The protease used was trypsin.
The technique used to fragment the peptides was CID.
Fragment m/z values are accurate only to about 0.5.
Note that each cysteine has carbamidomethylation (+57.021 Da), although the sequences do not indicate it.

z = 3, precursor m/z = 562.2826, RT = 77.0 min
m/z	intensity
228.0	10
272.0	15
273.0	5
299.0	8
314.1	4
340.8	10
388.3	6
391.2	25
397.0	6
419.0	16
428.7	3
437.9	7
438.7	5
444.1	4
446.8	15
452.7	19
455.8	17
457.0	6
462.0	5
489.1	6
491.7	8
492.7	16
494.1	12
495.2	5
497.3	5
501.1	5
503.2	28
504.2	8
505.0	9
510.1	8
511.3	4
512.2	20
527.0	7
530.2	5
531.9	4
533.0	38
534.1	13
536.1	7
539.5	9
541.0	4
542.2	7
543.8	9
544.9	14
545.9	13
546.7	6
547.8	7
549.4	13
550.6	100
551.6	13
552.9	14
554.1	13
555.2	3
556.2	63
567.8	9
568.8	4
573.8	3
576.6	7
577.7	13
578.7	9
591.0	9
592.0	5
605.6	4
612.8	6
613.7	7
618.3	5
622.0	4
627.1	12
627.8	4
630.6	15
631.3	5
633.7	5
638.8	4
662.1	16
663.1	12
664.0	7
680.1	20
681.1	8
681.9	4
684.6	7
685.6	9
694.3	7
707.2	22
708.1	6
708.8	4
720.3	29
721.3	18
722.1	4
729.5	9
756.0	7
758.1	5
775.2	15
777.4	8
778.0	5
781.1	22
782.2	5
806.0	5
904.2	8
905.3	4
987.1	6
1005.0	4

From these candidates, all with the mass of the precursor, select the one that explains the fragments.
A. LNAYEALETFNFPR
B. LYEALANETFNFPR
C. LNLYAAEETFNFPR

A

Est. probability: 99%
Identified fragments:
| m/z | ion |
|---|---|
| 272.0 | y2 +PR |
| 419.0 | y3 +F |
| 533.0 | y4 +N |
| 680.1 | y5 +F |
| 781.1 | y6 +T |
| 391.2 | y6++ |
| 455.8 | y7++ +E |
| 512.2 | y8++ +L |
| 228.0 | b2 +LN |
| 299.0 | b3 +A |
| 462.0 | b4 +Y |
| 591.0 | b5 +E |
| 662.1 | b6 +A |
| 775.2 | b7 +L |
| 904.2 | b8 +E |
| 452.7 | b8++ |
| 576.6 | b10++ +TF |
| 707.2 | b12++ +NF |
| 494.1 | b9-H2O++ |
| 567.8 | b10-H2O++ |
| 503.2 | b9++ or y8-H2O++ |
| 556.2 | parent-H2O+++ |
| 534.1 | y4 13C |
| 681.1 | y5 13C |
| 782.2 | y6 13C |
| 905.3 | b8 13C |